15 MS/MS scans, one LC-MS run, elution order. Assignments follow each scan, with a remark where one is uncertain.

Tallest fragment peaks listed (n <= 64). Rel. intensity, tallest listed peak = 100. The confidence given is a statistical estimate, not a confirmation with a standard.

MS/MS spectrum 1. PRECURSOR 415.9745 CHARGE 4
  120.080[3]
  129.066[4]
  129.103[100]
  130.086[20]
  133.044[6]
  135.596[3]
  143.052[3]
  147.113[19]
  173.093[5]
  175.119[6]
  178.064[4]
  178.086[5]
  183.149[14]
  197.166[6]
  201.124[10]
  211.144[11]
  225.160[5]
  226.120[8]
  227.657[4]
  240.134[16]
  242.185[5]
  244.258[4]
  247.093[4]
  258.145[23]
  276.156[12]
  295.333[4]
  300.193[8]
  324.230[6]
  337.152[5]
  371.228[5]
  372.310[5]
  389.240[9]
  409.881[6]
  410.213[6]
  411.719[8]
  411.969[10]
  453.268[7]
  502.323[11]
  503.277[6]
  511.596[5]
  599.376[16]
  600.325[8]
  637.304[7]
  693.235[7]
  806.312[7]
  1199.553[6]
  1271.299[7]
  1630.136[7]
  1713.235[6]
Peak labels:
m/z 147.113: y1 +K
m/z 502.323: y4 +Q[Deamidated]II
m/z 599.376: y5 +P
m/z 300.193: y5^2
m/z 511.596: y13^3
m/z 129.103: b2^2 +KK
m/z 130.086: y1-17
m/z 242.185: y2-18
m/z 411.719: parent-17^4
m/z 453.268: internal-PQ[Deamidated]II
m/z 411.969: parent-17^4 iso1
Best hit: KKSQAWSDMPQ[Deamidated]IIK (prob. 0.80) / something else (prob. 0.20)
Measured neutral mass: 1659.869 Da

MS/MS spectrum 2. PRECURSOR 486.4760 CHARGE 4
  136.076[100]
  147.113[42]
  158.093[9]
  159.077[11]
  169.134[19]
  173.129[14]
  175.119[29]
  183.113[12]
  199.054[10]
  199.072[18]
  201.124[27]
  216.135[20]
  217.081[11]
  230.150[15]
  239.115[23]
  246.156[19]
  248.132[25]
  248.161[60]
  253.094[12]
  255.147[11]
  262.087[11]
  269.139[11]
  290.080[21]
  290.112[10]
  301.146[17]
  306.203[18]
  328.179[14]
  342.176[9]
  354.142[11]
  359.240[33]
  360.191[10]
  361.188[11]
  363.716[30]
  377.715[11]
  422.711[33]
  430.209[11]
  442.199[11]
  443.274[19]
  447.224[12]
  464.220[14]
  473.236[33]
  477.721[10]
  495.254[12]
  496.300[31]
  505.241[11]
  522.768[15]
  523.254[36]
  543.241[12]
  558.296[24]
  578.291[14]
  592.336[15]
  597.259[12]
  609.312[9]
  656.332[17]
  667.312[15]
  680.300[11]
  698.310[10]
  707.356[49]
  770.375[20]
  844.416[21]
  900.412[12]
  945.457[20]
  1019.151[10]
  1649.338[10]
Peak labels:
m/z 147.113: y1 +K
m/z 248.161: y2 +T
m/z 592.336: y6
m/z 707.356: y7 +D
m/z 844.416: y8 +H
m/z 422.711: y8^2
m/z 945.457: y9 +T
m/z 473.236: y9^2
m/z 522.768: y10^2 +V
m/z 667.312: y12^2 +C[Carbamidomethyl]E
m/z 216.135: b2 +SK
m/z 360.191: b4 +GS
m/z 523.254: b5 +Y
m/z 230.150: y2-18
m/z 578.291: y11-18^2
m/z 255.147: b3-18
m/z 342.176: b4-18
m/z 505.241: b5-18
m/z 495.254: a5
m/z 173.129: internal-VT-28
m/z 183.113: internal-VT-18
m/z 201.124: internal-VT
m/z 239.115: internal-TH
m/z 253.094: internal-HD
m/z 262.087: internal-C[Carbamidomethyl]E-28
m/z 290.080: internal-C[Carbamidomethyl]E
m/z 354.142: internal-THD
m/z 136.076: Imm-Y
Best hit: SKGSYSC[Carbamidomethyl]EVTHDGSTVTK (prob. 0.75) / something else (prob. 0.25)
Measured neutral mass: 1941.875 Da

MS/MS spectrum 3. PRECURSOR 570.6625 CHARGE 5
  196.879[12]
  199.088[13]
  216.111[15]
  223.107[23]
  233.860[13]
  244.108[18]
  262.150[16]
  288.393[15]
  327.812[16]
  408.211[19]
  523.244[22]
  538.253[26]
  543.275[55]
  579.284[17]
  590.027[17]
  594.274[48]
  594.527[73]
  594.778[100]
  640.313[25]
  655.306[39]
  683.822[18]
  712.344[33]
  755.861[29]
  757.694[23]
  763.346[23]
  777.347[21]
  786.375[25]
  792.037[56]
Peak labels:
m/z 262.150: y2 +SR
m/z 543.275: y10^2
m/z 408.211: y11^3 +H
m/z 640.313: y12^2 +G
m/z 683.822: y13^2 +S
m/z 712.344: y14^2 +G
m/z 755.861: y15^2 +S
m/z 792.037: y23^3
Best hit: SGSGWSSSRGPYESGSGHSSGLGHRESR isolated at M+1 (prob. 0.90)
Molecular formula: C115H174N42O44
Calculated monoisotopic mass: 2847.2669 Da
Bond coverage: 8 of 27
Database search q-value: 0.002
Measured neutral mass: 2848.276 Da (M+1 peak)

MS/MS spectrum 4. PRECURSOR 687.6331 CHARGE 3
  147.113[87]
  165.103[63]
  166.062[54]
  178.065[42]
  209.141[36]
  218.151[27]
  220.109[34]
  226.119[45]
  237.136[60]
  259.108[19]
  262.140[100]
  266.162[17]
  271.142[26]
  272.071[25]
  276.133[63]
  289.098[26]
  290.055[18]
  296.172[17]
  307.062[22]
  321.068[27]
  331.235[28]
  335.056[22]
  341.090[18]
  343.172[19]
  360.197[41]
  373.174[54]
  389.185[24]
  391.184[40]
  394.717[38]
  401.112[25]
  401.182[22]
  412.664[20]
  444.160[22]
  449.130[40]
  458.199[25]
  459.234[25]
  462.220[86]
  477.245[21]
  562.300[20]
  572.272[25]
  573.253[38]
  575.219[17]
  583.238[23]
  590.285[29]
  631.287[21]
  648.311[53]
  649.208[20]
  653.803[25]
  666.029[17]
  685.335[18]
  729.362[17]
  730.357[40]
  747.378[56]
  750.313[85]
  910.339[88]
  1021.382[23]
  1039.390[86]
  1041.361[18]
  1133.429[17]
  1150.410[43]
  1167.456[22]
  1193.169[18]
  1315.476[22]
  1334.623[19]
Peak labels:
m/z 147.113: y1 +K
m/z 262.140: y2 +D
m/z 391.184: y3 +E
m/z 462.220: y4 +A
m/z 590.285: y5 +Q
m/z 750.313: y6 +C[Carbamidomethyl]
m/z 910.339: y7 +C[Carbamidomethyl]
m/z 1039.390: y8 +E
m/z 1167.456: y9 +Q
m/z 583.238: y14^3
m/z 477.245: b4
m/z 648.311: b6 +NG
m/z 747.378: b7 +V
m/z 373.174: y3-18
m/z 572.272: y5-18
m/z 573.253: y5-17
m/z 1021.382: y8-18
m/z 1150.410: y9-17
m/z 575.219: y9-18^2
m/z 296.172: b3-18
m/z 459.234: b4-18
m/z 631.287: b6-17
m/z 729.362: b7-18
m/z 730.357: b7-17
m/z 271.142: internal-NGV
m/z 276.133: internal-FQ
m/z 289.098: internal-C[Carbamidomethyl]Q
m/z 321.068: internal-C[Carbamidomethyl]C[Carbamidomethyl]
m/z 449.130: internal-C[Carbamidomethyl]C[Carbamidomethyl]Q
Best hit: ANKYNGVFQEC[Carbamidomethyl]C[Carbamidomethyl]QAEDK (prob. 0.99)
Molecular formula: C85H129N25O31S2
Calculated monoisotopic mass: 2059.8728 Da
Precursor error: +2.3 ppm
Bond coverage: 13 of 16
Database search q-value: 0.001
Measured neutral mass: 2059.877 Da

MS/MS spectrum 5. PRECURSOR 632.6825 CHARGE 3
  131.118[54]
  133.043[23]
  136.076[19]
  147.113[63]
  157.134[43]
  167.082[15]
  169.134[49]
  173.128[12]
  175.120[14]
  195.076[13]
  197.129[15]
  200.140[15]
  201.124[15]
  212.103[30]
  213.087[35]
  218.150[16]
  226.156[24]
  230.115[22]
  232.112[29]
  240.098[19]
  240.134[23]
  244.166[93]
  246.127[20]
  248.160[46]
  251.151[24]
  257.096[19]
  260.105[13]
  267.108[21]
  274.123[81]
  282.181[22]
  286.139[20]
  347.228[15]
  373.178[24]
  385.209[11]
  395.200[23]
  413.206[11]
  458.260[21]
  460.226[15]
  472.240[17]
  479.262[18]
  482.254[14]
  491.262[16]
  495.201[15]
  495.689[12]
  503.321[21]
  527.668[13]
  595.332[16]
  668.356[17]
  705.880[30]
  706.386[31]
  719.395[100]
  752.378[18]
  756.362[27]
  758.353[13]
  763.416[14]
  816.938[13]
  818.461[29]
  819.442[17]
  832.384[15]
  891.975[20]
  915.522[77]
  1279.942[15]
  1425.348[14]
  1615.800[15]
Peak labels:
m/z 147.113: y1 +K
m/z 248.160: y2 +T
m/z 347.228: y3 +V
m/z 503.321: y4 +K[Formyl]
m/z 719.395: y6 +SE
m/z 818.461: y7 +V
m/z 915.522: y8 +P
m/z 458.260: y8^2
m/z 705.880: y12^2
m/z 891.975: y15^2 +C[Carbamidomethyl]VL
m/z 274.123: b2 +LC[Carbamidomethyl]
m/z 752.378: b6
m/z 491.262: b8^2 +KT
m/z 482.254: b8-18^2
m/z 246.127: a2
m/z 385.209: internal-EK[Formyl]V
m/z 413.206: internal-PVSE
m/z 472.240: internal-VSEK[Formyl]
m/z 479.262: internal-VLHE
m/z 133.043: Imm-C(cam)
m/z 706.386: y12^2 iso1
Best hit: LC[Carbamidomethyl]VLHEKTPVSEK[Formyl]VTK (prob. 0.90)
Molecular formula: C83H142N22O26S
Calculated monoisotopic mass: 1895.0186 Da
Precursor error: +3.7 ppm
Bond coverage: 11 of 15
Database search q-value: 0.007
Measured neutral mass: 1895.026 Da

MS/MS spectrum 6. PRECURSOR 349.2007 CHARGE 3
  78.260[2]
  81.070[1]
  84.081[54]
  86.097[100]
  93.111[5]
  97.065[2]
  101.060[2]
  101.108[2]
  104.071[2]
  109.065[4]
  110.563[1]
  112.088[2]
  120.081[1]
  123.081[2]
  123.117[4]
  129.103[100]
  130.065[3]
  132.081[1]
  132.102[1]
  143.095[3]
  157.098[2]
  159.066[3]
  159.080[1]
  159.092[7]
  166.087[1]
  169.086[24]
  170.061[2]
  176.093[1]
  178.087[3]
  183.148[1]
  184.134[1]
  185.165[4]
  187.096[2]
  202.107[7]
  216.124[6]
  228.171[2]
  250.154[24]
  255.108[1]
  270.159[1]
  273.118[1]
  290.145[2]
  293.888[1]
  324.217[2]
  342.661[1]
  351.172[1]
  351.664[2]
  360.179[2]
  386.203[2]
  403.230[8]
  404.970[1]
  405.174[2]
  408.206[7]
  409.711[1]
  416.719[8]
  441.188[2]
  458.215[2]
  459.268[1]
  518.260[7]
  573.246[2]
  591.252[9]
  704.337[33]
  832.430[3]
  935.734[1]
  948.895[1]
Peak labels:
m/z 132.102: y1 +L
m/z 403.230: y3 +RD
m/z 518.260: y4 +D
m/z 704.337: y5 +W
m/z 832.430: y6 +K
m/z 416.719: y6^2
m/z 386.203: y3-17
m/z 408.206: y6-17^2
m/z 185.165: a2
m/z 458.215: internal-WDR
m/z 573.246: internal-WDRD
m/z 84.081: Imm-K-17
m/z 86.097: Imm-L/I
m/z 101.108: Imm-K
m/z 112.088: Imm-R-17
m/z 159.092: Imm-W
Best hit: IVKWDRDL isolated at M+1 (prob. 0.99)
Molecular formula: C48H77N13O13
Calculated monoisotopic mass: 1043.5764 Da
Bond coverage: 5 of 7
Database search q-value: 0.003
Measured neutral mass: 1044.580 Da (M+1 peak)

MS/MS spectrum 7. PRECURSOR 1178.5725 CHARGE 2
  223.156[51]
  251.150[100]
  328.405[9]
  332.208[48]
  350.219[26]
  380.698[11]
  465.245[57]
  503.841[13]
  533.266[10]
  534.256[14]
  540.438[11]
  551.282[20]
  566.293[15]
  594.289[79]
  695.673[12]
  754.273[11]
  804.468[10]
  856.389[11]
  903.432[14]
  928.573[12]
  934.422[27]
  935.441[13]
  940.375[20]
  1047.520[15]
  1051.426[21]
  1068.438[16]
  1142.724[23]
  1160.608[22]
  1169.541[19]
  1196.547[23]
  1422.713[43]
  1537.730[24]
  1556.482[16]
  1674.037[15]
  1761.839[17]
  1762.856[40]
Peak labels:
m/z 551.282: y4
m/z 940.375: y7 +NC[Carbamidomethyl]D
m/z 1068.438: y8 +Q
m/z 1196.547: y9 +K
m/z 1422.713: y11 +LI
m/z 1537.730: y12 +N[Deamidated]
m/z 1762.856: y14 +PQ
m/z 251.150: b2 +HL
m/z 350.219: b3 +V
m/z 465.245: b4 +D
m/z 594.289: b5 +E
m/z 934.422: b8 +PQN[Deamidated]
m/z 1047.520: b9 +L
m/z 1160.608: b10 +I
m/z 903.432: b15^2
m/z 533.266: y4-18
m/z 534.256: y4-17
m/z 1051.426: y8-17
m/z 332.208: b3-18
m/z 223.156: a2
m/z 566.293: a5
m/z 1169.541: parent-18^2
Best hit: HLVDEPQN[Deamidated]LIKQNC[Carbamidomethyl]DQFEK (prob. 0.98)
Molecular formula: C101H158N28O35S
Calculated monoisotopic mass: 2355.1165 Da
Precursor error: +5.9 ppm
Bond coverage: 11 of 18
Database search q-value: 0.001
Measured neutral mass: 2355.130 Da

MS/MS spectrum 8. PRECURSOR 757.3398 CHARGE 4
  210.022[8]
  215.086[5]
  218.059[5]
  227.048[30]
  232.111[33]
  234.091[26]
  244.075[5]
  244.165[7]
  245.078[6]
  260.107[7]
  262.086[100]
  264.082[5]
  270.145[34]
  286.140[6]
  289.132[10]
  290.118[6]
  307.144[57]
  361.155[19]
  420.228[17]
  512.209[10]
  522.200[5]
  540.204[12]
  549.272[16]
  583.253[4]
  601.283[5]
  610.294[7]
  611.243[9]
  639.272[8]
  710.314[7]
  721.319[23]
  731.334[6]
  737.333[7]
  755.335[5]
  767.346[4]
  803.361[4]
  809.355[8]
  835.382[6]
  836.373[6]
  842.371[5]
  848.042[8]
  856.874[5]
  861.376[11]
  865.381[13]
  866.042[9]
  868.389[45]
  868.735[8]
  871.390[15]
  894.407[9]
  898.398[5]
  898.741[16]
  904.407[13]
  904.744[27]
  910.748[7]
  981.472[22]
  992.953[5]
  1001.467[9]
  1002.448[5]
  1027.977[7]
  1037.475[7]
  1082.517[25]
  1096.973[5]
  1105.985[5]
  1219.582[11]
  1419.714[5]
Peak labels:
m/z 307.144: y2 +C[Carbamidomethyl]K
m/z 420.228: y3 +L
m/z 549.272: y4 +E
m/z 721.319: y6 +GD
m/z 868.389: y7 +F
m/z 981.472: y8 +L
m/z 1082.517: y9 +T
m/z 1219.582: y10 +H
m/z 610.294: y10^2
m/z 262.086: b2 +TC[Carbamidomethyl]
m/z 361.155: b3 +V
m/z 289.132: y2-18
m/z 290.118: y2-17
m/z 601.283: y10-18^2
m/z 244.075: b2-18
m/z 234.091: a2
m/z 218.059: internal-GC[Carbamidomethyl]
m/z 232.111: internal-C[Carbamidomethyl]V-28
m/z 245.078: internal-DE
m/z 260.107: internal-C[Carbamidomethyl]V
m/z 286.140: internal-VAD
Best hit: TC[Carbamidomethyl]VADESHAGC[Carbamidomethyl]EK[Hex]SLHTLFGDELC[Carbamidomethyl]K (prob. 0.75) / something else (prob. 0.25)
Measured neutral mass: 3025.330 Da

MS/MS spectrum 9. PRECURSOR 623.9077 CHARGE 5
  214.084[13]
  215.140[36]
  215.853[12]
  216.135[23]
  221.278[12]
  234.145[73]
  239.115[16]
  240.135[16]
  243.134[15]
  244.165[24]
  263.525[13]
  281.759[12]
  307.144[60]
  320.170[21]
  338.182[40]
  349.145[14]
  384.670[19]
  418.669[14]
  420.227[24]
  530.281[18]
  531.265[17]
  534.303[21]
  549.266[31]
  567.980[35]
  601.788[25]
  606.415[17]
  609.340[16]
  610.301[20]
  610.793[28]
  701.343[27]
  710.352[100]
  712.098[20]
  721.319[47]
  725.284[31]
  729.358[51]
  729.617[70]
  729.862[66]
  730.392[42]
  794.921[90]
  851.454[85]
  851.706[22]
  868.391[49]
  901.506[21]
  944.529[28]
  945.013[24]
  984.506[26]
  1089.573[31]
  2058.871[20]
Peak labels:
m/z 234.145: y2 +SK
m/z 1089.573: y9
m/z 609.340: y10^2 +K
m/z 730.392: y12^2 +LE
m/z 794.921: y13^2 +E
m/z 530.281: y13^3
m/z 851.454: y14^2 +L
m/z 567.980: y14^3
m/z 944.529: y16^2 +SV
m/z 216.135: y2-18
Best hit: AEAGDSHEQASGSSVLELEKGDRVWLESK isolated at M+1 (prob. 0.85) / something else (prob. 0.15)
Molecular formula: C131H208N38O50
Calculated monoisotopic mass: 3113.4901 Da
Bond coverage: 7 of 28
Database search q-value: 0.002
Measured neutral mass: 3114.502 Da (M+1 peak)

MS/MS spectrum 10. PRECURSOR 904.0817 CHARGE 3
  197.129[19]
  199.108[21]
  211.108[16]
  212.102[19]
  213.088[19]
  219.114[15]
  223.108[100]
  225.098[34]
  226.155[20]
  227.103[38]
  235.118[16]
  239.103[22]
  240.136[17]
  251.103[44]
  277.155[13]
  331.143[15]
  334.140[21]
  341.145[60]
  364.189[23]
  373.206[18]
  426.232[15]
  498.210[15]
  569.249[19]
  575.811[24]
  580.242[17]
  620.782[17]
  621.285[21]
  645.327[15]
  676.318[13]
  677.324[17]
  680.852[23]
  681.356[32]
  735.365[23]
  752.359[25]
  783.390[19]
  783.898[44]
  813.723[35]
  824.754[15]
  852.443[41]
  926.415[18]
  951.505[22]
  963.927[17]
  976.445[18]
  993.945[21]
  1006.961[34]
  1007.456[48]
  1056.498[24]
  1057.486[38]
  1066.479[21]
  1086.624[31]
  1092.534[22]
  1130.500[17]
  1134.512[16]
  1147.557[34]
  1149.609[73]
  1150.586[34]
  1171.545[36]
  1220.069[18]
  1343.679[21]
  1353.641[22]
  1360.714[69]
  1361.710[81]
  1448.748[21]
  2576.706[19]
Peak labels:
m/z 852.443: y6
m/z 951.505: y7 +V
m/z 1149.609: y9 +PT
m/z 1360.714: y11 +PN
m/z 680.852: y11^2
m/z 1006.961: y17^2
m/z 1056.498: y18^2 +V
m/z 251.103: b2 +SY
m/z 364.189: b3 +L
m/z 1343.679: y11-17
m/z 926.415: y15-17^2
m/z 580.242: b5-18
m/z 223.108: a2
m/z 681.356: y11^2 iso1
m/z 1007.456: y17^2 iso1
m/z 1361.710: y11 iso1
Best hit: SYLSM[Oxidation]VGSC[Carbamidomethyl]C[Carbamidomethyl]TSPNPTVC[Carbamidomethyl]FLKER isolated at M+1 (prob. 0.85) / something else (prob. 0.15)
Molecular formula: C113H181N31O38S4
Calculated monoisotopic mass: 2708.2067 Da
Bond coverage: 8 of 22
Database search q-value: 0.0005
Measured neutral mass: 2709.223 Da (M+1 peak)

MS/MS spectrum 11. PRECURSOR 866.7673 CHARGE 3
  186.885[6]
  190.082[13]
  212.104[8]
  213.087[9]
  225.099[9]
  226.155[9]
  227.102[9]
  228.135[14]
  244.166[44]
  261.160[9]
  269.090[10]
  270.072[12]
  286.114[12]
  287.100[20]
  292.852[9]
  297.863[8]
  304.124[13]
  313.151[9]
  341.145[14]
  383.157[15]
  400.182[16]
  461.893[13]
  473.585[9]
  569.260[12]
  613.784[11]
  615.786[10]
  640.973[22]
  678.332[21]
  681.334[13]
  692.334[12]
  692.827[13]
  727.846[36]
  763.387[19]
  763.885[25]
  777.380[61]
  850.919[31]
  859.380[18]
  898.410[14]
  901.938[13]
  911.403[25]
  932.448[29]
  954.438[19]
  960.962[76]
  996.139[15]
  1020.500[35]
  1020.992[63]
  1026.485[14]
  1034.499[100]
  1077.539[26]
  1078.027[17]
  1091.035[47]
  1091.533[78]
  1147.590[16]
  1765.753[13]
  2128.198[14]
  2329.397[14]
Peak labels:
m/z 190.082: y2 +GN
m/z 304.124: y3 +N
m/z 859.380: b7
m/z 692.334: b12^2
m/z 727.846: b13^2 +A
m/z 777.380: b14^2 +V
m/z 850.919: b15^2 +F
m/z 932.448: b16^2 +Y
m/z 960.962: b17^2 +G
m/z 1034.499: b18^2 +F
m/z 1091.035: b19^2 +L
m/z 1147.590: b20^2 +L
m/z 286.114: y3-18
m/z 287.100: y3-17
m/z 400.182: y4-17
m/z 313.151: b5-18^2
m/z 1026.485: b9-18
m/z 228.135: internal-LN
m/z 261.160: internal-FL
m/z 1091.533: b19^2 iso1
Best hit: LDREESEKGTTHAVFYGFLLNGN isolated at M+1 (prob. 0.95)
Molecular formula: C115H173N31O38
Calculated monoisotopic mass: 2596.2558 Da
Bond coverage: 11 of 22
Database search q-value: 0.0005
Measured neutral mass: 2597.280 Da (M+1 peak)

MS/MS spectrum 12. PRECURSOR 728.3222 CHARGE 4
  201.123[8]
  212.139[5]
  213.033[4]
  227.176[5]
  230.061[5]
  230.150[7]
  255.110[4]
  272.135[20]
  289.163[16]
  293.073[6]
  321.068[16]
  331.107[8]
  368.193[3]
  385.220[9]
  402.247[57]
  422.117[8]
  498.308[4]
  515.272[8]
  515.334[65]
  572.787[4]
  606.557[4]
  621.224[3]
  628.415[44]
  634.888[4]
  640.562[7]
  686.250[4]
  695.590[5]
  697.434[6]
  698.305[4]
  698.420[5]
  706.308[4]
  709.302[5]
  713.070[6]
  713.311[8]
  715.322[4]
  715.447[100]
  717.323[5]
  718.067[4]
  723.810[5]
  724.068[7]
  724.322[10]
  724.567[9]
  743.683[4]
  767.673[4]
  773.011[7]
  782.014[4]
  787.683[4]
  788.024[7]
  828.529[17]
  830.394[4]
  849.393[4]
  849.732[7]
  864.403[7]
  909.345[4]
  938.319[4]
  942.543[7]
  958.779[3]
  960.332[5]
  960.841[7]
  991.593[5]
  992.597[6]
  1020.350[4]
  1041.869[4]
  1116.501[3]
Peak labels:
m/z 289.163: y2 +NR
m/z 402.247: y3 +L
m/z 515.334: y4 +I
m/z 628.415: y5 +L
m/z 715.447: y6 +S
m/z 828.529: y7 +L
m/z 991.593: y8 +Y
m/z 572.787: y9^2 +D[Cation:Ca]
m/z 787.683: y19^3
m/z 830.394: y20^3 +K
m/z 321.068: b2 +C[Carbamidomethyl]C[Carbamidomethyl]
m/z 422.117: b3 +T
m/z 960.332: b15^2
m/z 640.562: b15^3
m/z 1041.869: b16^2 +Y
m/z 272.135: y2-17
m/z 385.220: y3-17
m/z 498.308: y4-17
m/z 697.434: y6-18
m/z 698.420: y6-17
m/z 293.073: a2
m/z 723.810: parent-18^4
m/z 724.068: parent-17^4
m/z 201.123: internal-LS
m/z 212.139: internal-TK-18
m/z 227.176: internal-LI
m/z 230.150: internal-TK
m/z 724.322: parent-17^4 iso1
m/z 724.567: parent-17^4 iso2
m/z 788.024: y19^3 iso1
m/z 960.841: b15^2 iso1
m/z 992.597: y8 iso1
Best hit: C[Carbamidomethyl]C[Carbamidomethyl]TKPESERMPC[Carbamidomethyl]TEDYLSLILNR plus a calcium ion in place of two protons (+37.947 Da), site not determined (prob. 0.90)
Measured neutral mass: 2909.260 Da

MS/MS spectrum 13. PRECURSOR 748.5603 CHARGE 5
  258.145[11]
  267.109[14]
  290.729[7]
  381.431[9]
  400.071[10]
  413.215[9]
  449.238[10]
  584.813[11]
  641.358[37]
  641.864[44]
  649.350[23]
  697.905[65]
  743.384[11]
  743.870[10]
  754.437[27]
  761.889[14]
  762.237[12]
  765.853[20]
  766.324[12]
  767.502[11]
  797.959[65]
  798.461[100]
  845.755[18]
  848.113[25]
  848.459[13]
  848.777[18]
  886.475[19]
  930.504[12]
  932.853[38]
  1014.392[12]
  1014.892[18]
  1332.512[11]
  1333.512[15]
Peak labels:
m/z 413.215: y3 +HEK
m/z 584.813: y9^2
m/z 641.358: y10^2 +L
m/z 697.905: y11^2 +I
m/z 754.437: y12^2 +L
m/z 797.959: y13^2 +S
m/z 258.145: y2-18
m/z 641.864: y10^2 iso1
m/z 798.461: y13^2 iso1
Best hit: C[Carbamidomethyl]C[Carbamidomethyl]TKPESERM[Oxidation]PC[Carbamidomethyl]AEDYLSLILNRLC[Carbamidomethyl]VLHEK isolated at M+1 (prob. 0.45) / C[Carbamidomethyl]C[Carbamidomethyl]TKP[Oxidation]ESERMPC[Carbamidomethyl]AEDYLSLILNRLC[Carbamidomethyl]VLHEK isolated at M+1 (prob. 0.05) / C[Carbamidomethyl]C[Carbamidomethyl]TKPESERMP[Oxidation]C[Carbamidomethyl]AEDYLSLILNRLC[Carbamidomethyl]VLHEK isolated at M+1 (prob. 0.05) / something else (prob. 0.45)
Positional isomers that this scan does not fully resolve.
Measured neutral mass: 3737.765 Da (M+1 peak)

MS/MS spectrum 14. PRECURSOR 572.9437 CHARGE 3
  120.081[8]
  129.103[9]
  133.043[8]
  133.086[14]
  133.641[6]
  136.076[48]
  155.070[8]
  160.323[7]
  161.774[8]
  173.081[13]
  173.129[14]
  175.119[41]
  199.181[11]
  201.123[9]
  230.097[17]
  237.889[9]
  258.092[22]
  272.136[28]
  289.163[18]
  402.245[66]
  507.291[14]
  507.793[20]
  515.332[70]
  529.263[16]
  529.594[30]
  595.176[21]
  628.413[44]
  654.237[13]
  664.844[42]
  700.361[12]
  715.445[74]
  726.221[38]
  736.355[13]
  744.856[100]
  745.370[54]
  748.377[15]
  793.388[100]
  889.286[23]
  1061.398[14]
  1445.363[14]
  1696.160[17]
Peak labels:
m/z 175.119: y1 +R
m/z 289.163: y2 +N
m/z 402.245: y3 +L
m/z 515.332: y4 +I
m/z 628.413: y5 +L
m/z 715.445: y6 +S
m/z 664.844: y11^2
m/z 744.856: y12^2 +C[Carbamidomethyl]
m/z 793.388: y13^2 +P
m/z 529.263: y13^3
m/z 726.221: b6
m/z 889.286: b7 +Y
m/z 272.136: y2-17
m/z 736.355: y12-17^2
m/z 173.129: internal-LS-28
m/z 201.123: internal-LS
m/z 230.097: internal-PC[Carbamidomethyl]-28
m/z 258.092: internal-PC[Carbamidomethyl]
m/z 133.043: Imm-C(cam)
m/z 136.076: Imm-Y
m/z 529.594: y13^3 iso1
Best hit: MPC[Carbamidomethyl]AEDYLSLILNR and a sodium ion in place of a proton (+21.982 Da), position not fixed by the fragments (prob. 0.90)
Measured neutral mass: 1715.809 Da

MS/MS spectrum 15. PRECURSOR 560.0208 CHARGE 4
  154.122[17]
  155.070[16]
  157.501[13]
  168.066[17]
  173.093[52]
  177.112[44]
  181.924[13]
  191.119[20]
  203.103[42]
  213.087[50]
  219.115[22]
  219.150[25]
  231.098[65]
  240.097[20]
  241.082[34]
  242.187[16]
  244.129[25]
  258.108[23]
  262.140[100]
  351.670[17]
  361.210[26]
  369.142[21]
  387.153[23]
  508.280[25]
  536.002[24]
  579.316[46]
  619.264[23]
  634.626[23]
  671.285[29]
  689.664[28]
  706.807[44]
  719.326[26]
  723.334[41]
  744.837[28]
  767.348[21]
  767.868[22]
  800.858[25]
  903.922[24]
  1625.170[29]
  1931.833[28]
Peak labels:
m/z 262.140: y2 +DK
m/z 361.210: y3 +V
m/z 508.280: y4 +F
m/z 579.316: y5 +A
m/z 619.264: y10^2
m/z 719.326: y12^2 +TV
m/z 173.093: b2 +AT
m/z 706.807: b12^2
m/z 244.129: y2-18
m/z 369.142: internal-EEQ-18
m/z 387.153: internal-EEQ
Best hit: ATEEQLKTVMENFVAFVDK + a calcium ion in place of two protons (+37.947 Da) (site open) (prob. 0.40) / something else (prob. 0.60)
Measured neutral mass: 2236.054 Da

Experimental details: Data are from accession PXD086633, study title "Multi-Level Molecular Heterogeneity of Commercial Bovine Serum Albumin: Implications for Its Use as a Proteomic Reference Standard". Organism(s): Bos taurus. Denatured in 6 M guanidine-HCl with DTT, alkylated with iodoacetamide, desalted, trypsin digested overnight (50:1), C18 desalted; 1 pmol analysed by nanoflow LC-MS/MS on a Q Exactive. The sample: material: commercial serum albumin preparation; commercial source: Amersham/GE Healthcare; extract: reduced, carbamidomethylated, trypsin digest. The protease used was trypsin. The mass spectrometer used was Q Exactive, with HCD as the fragmentation method.